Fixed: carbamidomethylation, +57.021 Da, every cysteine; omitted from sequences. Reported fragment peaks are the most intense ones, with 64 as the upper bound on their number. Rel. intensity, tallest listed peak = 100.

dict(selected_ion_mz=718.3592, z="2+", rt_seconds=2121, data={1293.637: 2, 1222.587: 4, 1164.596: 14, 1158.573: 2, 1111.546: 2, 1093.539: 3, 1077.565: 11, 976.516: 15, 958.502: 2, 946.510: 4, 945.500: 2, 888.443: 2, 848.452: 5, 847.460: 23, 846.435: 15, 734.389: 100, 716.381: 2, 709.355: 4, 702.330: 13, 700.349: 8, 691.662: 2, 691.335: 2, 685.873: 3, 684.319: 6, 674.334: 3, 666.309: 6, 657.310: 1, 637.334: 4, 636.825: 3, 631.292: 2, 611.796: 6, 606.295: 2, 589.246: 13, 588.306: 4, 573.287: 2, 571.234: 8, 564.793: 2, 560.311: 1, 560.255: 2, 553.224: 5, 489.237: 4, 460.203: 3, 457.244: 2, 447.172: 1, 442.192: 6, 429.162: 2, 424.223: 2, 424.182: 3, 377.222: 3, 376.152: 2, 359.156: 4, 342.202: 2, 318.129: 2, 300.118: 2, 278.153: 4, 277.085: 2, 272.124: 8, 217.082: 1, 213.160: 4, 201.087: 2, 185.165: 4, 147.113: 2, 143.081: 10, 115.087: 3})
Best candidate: AAESTEIPPYVMK
Confidence: 0.99
Close rivals: n/a
Modified residues: none
Mass error: -1.8 ppm
Matched intensity: 65%
Cleavages seen: 10 of 12
Peak assignments: y1 = 147.113; y2 = 278.153; y3 = 377.222; y5 = 637.334; y6 = 734.389; y8 = 976.516; y9 = 1077.565; y10 = 1164.596; y11 = 1293.637; b2 = 143.081; b3 = 272.124; b4 = 359.156; b5 = 460.203; b6 = 589.246; b7 = 702.330; b11 = 1158.573; y8-H2O = 958.502; y12-NH3 2+ = 674.334; b5-H2O = 442.192; b6-H2O = 571.234; b7-H2O = 684.319; a2 = 115.087; parent-H2O 2+ = 709.355; int AE = 201.087; int ES = 217.082; int EST-H2O = 300.118; int EST = 318.129; int ESTE = 447.172; int PPYV = 457.244

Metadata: Experimental condition: run type: standard. Fragmentation technique: HCD. No biological sample was used; the peptides were synthesised.